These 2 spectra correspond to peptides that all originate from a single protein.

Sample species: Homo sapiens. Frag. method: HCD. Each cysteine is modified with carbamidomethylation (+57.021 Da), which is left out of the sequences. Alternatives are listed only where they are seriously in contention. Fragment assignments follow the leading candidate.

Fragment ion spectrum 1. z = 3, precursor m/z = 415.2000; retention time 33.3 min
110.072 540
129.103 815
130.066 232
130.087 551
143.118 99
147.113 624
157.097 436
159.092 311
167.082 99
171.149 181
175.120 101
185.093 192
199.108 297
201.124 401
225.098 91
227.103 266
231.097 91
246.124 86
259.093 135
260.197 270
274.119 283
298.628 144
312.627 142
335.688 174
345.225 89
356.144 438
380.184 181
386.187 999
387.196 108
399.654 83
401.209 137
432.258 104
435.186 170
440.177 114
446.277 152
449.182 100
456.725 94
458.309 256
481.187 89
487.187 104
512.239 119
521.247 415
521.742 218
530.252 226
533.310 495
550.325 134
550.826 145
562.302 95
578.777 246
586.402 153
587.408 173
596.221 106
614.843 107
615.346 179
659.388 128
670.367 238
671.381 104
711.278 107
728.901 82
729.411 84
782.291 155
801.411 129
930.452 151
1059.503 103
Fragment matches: y1 (147.113); y2 (260.197); y3 (446.277); y4 (533.310); y5 (670.367); y5 2+ (335.688); y6 (801.411); y6 2+ (401.209); y7 (930.452); y8 (1059.503); y8 2+ (530.252); y9 2+ (578.777); y9 3+ (386.187); b2 (185.093); b6 (711.278); b6 2+ (356.144); y1-H2O (129.103); y1-NH3 (130.087); y7-H2O 2+ (456.725); y8-H2O 2+ (521.247); y8-NH3 2+ (521.742); b2-H2O (167.082); a2 (157.097); int. PE-CO (199.108); int. HS (225.098); int. PE (227.103); int. EE-CO (231.097); int. SW-CO (246.124); int. EE (259.093); int. SW (274.119); int. PEEM (487.187); H immonium (110.072); W immonium (159.092)
Peptide call: SPEEMHSWIK
Estimated probability: 90%

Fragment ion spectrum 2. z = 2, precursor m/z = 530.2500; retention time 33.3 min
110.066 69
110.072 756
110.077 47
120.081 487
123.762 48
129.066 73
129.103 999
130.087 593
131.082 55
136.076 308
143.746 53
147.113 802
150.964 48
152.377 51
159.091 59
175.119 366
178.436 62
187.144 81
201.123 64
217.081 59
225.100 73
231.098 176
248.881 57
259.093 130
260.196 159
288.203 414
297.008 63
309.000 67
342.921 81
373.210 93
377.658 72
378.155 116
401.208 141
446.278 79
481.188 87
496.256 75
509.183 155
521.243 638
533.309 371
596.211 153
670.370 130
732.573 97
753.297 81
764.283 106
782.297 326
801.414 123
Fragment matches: y1 (147.113); y2 (260.196); y3 (446.278); y4 (533.309); y5 (670.370); y6 (801.414); y6 2+ (401.208); b2 (259.093); y1-H2O (129.103); y1-NH3 (130.087); b4-H2O (509.183); b5-H2O (596.211); b6-H2O (782.297); a2 (231.098); prec-H2O 2+ (521.243); int. HS (225.100); H immonium (110.072); W immonium (159.091)
Peptide call: EEMHSWIK
Estimated probability: 99%

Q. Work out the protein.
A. Pleckstrin homology domain-containing family A member 1 (PLEKHA1, Q9HB21).

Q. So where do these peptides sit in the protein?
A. SPEEMHSWIK (273-282), EEMHSWIK (275-282).

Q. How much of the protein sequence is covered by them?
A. The peptides include 10 of the 404 residues of the protein (2%).